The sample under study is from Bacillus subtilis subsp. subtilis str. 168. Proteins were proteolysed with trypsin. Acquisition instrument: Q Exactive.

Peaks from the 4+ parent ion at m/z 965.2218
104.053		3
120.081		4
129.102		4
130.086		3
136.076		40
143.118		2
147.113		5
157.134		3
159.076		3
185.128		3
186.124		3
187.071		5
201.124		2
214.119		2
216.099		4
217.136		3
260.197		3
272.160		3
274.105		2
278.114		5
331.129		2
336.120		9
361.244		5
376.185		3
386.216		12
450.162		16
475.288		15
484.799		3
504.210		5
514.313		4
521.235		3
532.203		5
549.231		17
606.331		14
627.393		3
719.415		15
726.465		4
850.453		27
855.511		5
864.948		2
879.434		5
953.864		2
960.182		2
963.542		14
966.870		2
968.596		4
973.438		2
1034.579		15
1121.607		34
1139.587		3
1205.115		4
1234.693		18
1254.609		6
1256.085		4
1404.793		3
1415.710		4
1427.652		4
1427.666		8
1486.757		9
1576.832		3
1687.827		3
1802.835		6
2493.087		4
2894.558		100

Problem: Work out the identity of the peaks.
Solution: {"imm. M": 104.053, "imm. F": 120.081, "y1-H2O": 129.102, "y1-NH3": 130.086, "imm. Y": 136.076, "y1": 147.113, "AI-CO internal": 157.134, "TG internal": 159.076, "AI internal": 185.128, "NV-CO internal": 186.124, "GE internal": 187.071, "LS internal": 201.124, "NV internal": 214.119, "QS internal": 216.099, "y2": 260.197, "LSA internal": 272.160, "TGD internal": 274.105, "YN internal": 278.114, "b3": 336.120, "y3": 361.244, "FLD internal": 376.185, "b4": 450.162, "y4": 475.288, "a5": 521.235, "b5-NH3": 532.203, "b5": 549.231, "y5": 606.331, "y6": 719.415, "y7": 850.453, "y8": 963.542, "y9": 1034.579, "y10": 1121.607, "y11": 1234.693, "y13": 1404.793, "b14": 1427.652, "b17": 1802.835, "b24-H2O": 2493.087}

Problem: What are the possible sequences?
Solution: DGYNVGGEQSGHLIFLDYNTTGDGLLSAIMLMNTLK
Estimated probability: 99%

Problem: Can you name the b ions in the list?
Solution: b3, b4, b5, b14 and b17.

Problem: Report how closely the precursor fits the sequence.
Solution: A theoretical m/z of 965.2236 puts the error at -1.8 ppm.

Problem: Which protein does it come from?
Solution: Phosphoglucosamine mutase (glmM, O34824), residues 318 to 353.

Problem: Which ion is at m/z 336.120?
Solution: The peak at m/z 336.120 belongs to b3, i.e. the first 3 residues (DGY), charge 1+.